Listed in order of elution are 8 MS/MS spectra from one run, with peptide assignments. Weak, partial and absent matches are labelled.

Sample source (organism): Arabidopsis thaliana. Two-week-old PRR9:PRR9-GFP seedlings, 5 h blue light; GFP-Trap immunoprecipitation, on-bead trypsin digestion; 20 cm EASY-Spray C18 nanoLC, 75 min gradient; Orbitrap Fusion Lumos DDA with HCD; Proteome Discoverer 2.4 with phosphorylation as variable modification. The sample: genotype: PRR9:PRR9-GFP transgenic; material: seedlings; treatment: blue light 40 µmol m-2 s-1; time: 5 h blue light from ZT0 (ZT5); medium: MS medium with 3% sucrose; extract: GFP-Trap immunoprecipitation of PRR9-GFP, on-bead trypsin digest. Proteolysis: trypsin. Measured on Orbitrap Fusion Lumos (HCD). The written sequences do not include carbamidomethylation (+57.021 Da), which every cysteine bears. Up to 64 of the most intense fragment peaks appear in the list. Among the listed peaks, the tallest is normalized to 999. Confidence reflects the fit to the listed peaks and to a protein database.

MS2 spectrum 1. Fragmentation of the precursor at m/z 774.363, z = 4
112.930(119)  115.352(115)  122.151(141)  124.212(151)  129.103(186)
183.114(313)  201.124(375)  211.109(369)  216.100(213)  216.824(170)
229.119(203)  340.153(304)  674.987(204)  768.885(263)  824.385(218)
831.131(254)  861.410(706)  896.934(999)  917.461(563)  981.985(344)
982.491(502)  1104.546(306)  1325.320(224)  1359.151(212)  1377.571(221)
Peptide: EVEAGSQSTNEGIAGQSSSTEKPKEEESAK (prob. 60%)
Peak identities:
ion	m/z
y17++	896.934
y16++	861.410
y8+	917.461
y19++ M+1	982.491
a2+	201.124
b2-H2O+	211.109
y19++	981.985
b3-H2O+	340.153
y15-NH3++	824.385
internal SQ	216.100
b2+	229.119
y1-H2O+	129.103

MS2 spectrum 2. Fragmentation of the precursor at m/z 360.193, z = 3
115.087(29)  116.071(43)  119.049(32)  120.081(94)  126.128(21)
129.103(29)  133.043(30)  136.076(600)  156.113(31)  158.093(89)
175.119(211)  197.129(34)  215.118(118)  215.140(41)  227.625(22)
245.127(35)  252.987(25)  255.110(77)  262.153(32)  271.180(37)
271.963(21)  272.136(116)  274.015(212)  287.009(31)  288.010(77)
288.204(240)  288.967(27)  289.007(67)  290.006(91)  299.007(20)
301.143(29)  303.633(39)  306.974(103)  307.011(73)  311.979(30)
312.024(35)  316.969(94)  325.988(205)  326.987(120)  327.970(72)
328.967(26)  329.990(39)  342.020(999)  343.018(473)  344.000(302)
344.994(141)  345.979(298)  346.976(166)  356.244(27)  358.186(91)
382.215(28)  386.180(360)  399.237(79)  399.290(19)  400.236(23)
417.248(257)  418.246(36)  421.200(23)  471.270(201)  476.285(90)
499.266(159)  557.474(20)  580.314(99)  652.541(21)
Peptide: DRNLYELR (prob. 99%)
Peak identities:
ion	m/z
immonium Y	136.076
b3+	386.180
y3+	417.248
y2+	288.204
y1+	175.119
a4+	471.270
b4+	499.266
b2+	272.136
y4+	580.314
a3+	358.186
y1-NH3+	158.093
y3-H2O+	399.237
b2-NH3+	255.110
y2-NH3+	271.180

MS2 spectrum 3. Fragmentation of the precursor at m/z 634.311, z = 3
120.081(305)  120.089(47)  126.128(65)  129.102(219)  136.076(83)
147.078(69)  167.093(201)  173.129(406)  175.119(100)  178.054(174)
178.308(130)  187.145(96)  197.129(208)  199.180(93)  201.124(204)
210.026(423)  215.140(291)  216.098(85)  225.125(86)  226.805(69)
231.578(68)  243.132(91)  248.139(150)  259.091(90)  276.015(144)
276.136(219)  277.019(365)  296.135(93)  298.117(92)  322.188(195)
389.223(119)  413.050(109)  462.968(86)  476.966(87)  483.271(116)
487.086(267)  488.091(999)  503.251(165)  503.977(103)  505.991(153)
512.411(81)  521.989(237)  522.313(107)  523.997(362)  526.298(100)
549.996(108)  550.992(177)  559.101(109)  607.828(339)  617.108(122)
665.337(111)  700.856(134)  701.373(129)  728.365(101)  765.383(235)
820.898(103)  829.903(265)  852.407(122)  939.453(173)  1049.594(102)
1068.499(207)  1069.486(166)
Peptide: ELEEADYPLRHPEFR (prob. 99%)
Peak identities:
ion	m/z
y9++	607.828
immonium F	120.081
a2+	215.140
y13++	829.903
y12++	765.383
y2+	322.188
y11++	700.856
y10++	665.337
y13-H2O++	820.898
y1+	175.119
y8++	526.298
b2+	243.132
b2-H2O+	225.125
immonium Y	136.076

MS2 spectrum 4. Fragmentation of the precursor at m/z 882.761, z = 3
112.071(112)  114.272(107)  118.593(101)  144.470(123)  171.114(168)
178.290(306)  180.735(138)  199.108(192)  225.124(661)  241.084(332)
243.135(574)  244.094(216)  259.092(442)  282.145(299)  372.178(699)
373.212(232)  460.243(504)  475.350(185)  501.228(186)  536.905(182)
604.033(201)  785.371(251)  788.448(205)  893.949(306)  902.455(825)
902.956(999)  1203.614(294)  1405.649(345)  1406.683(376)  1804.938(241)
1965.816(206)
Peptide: (ac)-SIEEENVPTTVDSGAADTTVKSPEK (prob. 90%)
Peak identities:
ion	m/z
y18++ M+1	902.956
y18++	902.455
b3+	372.178
b2-H2O+	225.124
b2+	243.135
y4+	460.243
internal EE	259.092
internal EE-H2O	241.084
y18-NH3++	893.949
y12+	1203.614
y3+	373.212
internal EN	244.094
y7+	788.448
internal PT	199.108
b4+	501.228
internal PT-CO	171.114

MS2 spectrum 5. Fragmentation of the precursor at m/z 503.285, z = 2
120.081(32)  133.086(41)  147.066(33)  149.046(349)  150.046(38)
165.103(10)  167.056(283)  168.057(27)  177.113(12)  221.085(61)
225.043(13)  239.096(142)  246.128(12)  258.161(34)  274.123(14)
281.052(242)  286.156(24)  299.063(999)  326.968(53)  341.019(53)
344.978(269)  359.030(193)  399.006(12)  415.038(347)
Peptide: FQEILLDK (prob. 60%)
Peak identities:
ion	m/z
immonium F	120.081

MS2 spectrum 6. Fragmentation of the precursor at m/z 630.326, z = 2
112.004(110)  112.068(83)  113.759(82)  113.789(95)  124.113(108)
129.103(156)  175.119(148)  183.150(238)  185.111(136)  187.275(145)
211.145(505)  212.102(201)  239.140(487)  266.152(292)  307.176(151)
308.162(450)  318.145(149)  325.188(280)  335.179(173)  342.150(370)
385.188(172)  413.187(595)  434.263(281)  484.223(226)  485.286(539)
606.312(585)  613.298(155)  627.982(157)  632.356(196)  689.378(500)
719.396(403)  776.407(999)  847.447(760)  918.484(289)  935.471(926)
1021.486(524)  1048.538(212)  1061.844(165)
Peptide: NPISEIGDSLSK (prob. 90%)
Peak identities:
ion	m/z
y9+	935.471
y6+	606.312
b3-NH3+	308.162
y7+	719.396
y4+	434.263
b3+	325.188
b2+	212.102
y1-H2O+	129.103
b3-H2O+	307.176

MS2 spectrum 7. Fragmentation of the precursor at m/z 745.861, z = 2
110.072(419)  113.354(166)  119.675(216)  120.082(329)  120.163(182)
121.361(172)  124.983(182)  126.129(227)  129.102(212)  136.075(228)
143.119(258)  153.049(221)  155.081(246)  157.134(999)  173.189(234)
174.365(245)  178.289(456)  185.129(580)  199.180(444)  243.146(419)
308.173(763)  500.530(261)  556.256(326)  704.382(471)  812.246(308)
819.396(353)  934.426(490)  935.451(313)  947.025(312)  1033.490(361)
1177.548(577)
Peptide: AIEGSVDDLDLMGR (prob. 90%)
Peak identities:
ion	m/z
a2+	157.134
b2+	185.129
y11+	1177.548
y8+	934.426
y6+	704.382
y9+	1033.490
y7+	819.396

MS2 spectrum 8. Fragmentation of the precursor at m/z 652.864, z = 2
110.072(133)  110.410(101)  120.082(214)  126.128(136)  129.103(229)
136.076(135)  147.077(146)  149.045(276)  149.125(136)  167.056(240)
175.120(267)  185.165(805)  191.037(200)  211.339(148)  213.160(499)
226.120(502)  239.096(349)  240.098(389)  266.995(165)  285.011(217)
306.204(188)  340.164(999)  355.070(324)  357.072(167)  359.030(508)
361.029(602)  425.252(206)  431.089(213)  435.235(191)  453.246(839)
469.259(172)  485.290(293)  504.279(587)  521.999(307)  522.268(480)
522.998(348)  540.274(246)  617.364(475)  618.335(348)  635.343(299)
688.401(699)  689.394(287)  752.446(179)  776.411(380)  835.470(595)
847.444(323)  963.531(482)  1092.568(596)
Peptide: VLEQFAISLER (prob. 99%)
Peak identities:
ion	m/z
a2+	185.165
y6+	688.401
y9+	1092.568
y7+	835.470
y4+	504.279
b2+	213.160
y8+	963.531
y5+	617.364
y1+	175.120
immonium F	120.082